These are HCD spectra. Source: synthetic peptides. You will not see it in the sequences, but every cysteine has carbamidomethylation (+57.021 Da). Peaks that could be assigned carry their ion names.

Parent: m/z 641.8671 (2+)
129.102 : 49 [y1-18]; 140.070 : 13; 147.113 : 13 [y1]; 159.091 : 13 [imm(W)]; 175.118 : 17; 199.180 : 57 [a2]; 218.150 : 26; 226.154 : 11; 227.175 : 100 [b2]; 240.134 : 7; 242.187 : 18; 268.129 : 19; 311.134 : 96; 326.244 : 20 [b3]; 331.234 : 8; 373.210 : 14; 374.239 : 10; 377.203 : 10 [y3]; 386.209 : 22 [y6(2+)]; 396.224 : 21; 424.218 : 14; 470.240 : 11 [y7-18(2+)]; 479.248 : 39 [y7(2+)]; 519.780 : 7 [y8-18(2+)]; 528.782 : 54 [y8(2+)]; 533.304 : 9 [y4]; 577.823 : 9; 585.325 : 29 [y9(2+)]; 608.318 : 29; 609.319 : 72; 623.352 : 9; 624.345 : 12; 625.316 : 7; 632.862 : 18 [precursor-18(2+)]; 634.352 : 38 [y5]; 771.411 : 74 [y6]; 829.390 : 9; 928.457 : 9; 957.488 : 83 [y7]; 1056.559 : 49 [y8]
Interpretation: ILVWHTRTEK
How sure: confident
PTMs: none | Formula: C59H95N17O15 | Neutral mass: 1281.720 Da